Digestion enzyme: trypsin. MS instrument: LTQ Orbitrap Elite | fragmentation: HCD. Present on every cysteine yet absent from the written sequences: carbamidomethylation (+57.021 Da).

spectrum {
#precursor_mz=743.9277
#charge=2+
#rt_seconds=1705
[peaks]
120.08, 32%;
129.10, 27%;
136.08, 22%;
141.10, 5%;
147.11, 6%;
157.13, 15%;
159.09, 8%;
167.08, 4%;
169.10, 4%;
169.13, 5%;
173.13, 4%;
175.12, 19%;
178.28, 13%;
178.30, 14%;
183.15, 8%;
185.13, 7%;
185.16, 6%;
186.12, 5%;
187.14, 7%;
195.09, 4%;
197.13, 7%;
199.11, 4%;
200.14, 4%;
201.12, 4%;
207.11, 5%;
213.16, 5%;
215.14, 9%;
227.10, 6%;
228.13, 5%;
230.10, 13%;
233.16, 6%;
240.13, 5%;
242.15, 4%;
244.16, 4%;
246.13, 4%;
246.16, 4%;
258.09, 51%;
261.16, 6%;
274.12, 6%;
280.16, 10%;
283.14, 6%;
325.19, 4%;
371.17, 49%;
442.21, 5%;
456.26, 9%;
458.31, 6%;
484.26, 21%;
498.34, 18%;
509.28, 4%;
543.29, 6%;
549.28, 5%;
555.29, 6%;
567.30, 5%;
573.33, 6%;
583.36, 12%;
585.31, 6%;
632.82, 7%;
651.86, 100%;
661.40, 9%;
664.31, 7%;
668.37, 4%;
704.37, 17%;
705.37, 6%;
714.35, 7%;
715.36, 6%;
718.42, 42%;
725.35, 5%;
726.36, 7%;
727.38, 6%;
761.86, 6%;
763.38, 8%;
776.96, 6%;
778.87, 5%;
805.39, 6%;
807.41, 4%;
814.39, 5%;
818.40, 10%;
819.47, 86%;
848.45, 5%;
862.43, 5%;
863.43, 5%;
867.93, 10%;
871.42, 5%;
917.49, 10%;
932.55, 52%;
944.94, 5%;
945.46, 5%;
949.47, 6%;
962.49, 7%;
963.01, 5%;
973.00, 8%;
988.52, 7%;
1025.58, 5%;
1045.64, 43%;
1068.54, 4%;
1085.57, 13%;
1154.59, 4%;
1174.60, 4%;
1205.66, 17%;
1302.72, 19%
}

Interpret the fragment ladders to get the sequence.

The precursor appears at m/z 743.9277 with charge 2+; its neutral mass is 1485.841 Da.

Beginning at water plus a proton (19.018), read the y ions from the C-terminus:
y1 175.12: +156.10 = R
y ion 498.34: +323.22 = a gap of unknown composition
y ion 661.40: +163.06 = Y
y ion 718.42: +57.02 = G
y ion 819.47: +101.05 = T
y ion 932.55: +113.08 = L/I
y ion 1045.64: +113.09 = L/I
y ion 1205.66: +160.02 = C(+57.02)
y ion 1302.72: +97.06 = P
Last y ion to whole peptide (MH+): 184.13 = possibly A + L/I

From the N-terminus, the b series, with one proton (1.007) as its origin:
b2 185.13: +184.12 = possibly A + L/I
b4 442.21: +257.08 = possibly C(+57.02) + P
b5 555.29: +113.08 = L/I
b6 668.37: +113.08 = L/I

These singly charged ions give only part of the sequence: [gap 184.12]PCLLTGY[gap 323.22]R. Mass does not tell L from I, so L stands for either.

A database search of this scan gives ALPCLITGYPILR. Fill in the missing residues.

184.12: AL, 184.121 by calculation
323.22: PIL, 323.221 by calculation
Total: 1485.838 Da calculated, 1485.841 Da from the precursor.

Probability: 99%
Annotated peaks: 136.08 is immonium Y, 157.13 is a2+, 175.12 is y1+, 185.13 is b2+, 187.14 is internal-IT-CO, 197.13 is internal-IT-H2O, 215.14 is internal-IT, 230.10 is internal-PC-CO, 246.13 is internal-CL-CO, 258.09 is internal-PC, 274.12 is internal-CL, 371.17 is internal-LPC, 442.21 is b4+, 484.26 is internal-LPCL, 498.34 is y4+, 555.29 is b5+, 585.31 is internal-PCLIT, 651.86 is y11++, 661.40 is y5+, 668.37 is b6+, 718.42 is y6+, 819.47 is y7+, 932.55 is y8+, 1045.64 is y9+, 1205.66 is y10+, 1302.72 is y11+